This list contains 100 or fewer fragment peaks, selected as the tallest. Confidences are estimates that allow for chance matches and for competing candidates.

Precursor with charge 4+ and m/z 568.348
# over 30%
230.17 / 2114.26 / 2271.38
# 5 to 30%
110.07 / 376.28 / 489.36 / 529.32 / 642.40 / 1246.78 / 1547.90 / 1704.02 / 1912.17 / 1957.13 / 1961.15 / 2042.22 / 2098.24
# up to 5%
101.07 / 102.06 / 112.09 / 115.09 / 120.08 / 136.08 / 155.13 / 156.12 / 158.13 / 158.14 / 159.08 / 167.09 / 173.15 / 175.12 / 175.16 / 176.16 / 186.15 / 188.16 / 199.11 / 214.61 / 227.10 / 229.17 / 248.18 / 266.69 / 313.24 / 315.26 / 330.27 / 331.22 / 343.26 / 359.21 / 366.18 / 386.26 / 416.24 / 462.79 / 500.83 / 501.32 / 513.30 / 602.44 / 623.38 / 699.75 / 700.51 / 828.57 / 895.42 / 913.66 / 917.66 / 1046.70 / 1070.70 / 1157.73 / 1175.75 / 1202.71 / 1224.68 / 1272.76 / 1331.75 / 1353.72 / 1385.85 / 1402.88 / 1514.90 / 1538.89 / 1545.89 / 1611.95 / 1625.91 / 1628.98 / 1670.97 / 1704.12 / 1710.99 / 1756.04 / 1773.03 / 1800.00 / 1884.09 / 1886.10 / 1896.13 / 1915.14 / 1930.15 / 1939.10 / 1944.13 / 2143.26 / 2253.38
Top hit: [TMT6plex]-EGILPERAEEAK[TMT6plex]LK[TMT6plex]
Probability correct: 99%
Elemental formula: C93[13C]12H179N22[15N]3O29
Calculated monoisotopic mass: 2269.3614 Da
Share of listed intensity explained: 26%
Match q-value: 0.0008
From protein: Alpha-endosulfine (ENSA, O43768)
Organism: Homo sapiens
Observed mass: 2269.363 Da
Stretches of unproven order: P5-E6, A11-K12
Interpreted peaks: 102.06 immonium E | 112.09 immonium R-NH3 | 230.17 tag ion | 331.22 a1 | 359.21 b1 | 376.28 y1 | 416.24 b2 | 489.36 y2 | 501.32 a3 | 529.32 b3 | 642.40 b4 | 917.66 y4 | 1046.70 y5 | 1157.73 y6-H2O | 1175.75 y6 | 1224.68 b9 | 1246.78 y7 | 1353.72 b10 | 1385.85 y8-NH3 | 1402.88 y8 | 1514.90 y9-NH3 | 1611.95 y10-NH3 | 1628.98 y10 | 1912.17 y13

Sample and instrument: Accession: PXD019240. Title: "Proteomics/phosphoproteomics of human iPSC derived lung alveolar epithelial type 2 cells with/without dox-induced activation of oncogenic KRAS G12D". Sample species: Homo sapiens. Recorded for this sample: strain: iPSC line with NKX2-1 GFP and SFTPC tdTomato reporters; material: iPSC-derived alveolar epithelial type 2 cells; genotype: doxycycline-inducible KRAS G12D in AAVS1; extract: whole proteome; tmt mix: doxycycline vs vehicle. Peptides were produced with trypsin as the protease. Acquired on Q Exactive HF-X. Fragment m/z values are singly charged equivalents where a charge could be assigned, and as recorded otherwise.